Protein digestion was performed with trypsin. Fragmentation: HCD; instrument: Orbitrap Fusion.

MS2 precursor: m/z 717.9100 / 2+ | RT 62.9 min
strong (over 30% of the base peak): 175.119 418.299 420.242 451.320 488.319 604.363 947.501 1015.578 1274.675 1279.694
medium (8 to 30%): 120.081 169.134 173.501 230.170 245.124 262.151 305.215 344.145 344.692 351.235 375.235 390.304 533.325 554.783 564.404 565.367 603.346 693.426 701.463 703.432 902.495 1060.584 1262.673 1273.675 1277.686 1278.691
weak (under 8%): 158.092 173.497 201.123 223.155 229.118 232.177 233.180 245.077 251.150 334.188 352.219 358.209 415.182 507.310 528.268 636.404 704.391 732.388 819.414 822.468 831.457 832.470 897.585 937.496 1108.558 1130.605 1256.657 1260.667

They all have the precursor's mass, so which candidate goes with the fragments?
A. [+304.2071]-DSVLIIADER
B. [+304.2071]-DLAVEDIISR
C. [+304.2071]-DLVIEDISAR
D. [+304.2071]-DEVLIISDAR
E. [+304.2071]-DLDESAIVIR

Candidate B, [+304.2071]-DLAVEDIISR.

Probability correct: 99%
Fragment annotation:
y1	175.119
y2	262.151
y3	375.235
y4	488.319
y5	603.346
y6	732.388
y7	831.457
y8	902.495
y9	1015.578
b1	420.242
b2	533.325
b3	604.363
b4	703.432
b5	832.470
b6	947.501
b7	1060.584
y1-NH3	158.092
y2-NH3	245.124
y3-NH3	358.209
internal-IS	201.123
internal-VE	229.118
internal-ED	245.077
internal-VED	344.145
internal-AVED	415.182
tag ion	305.215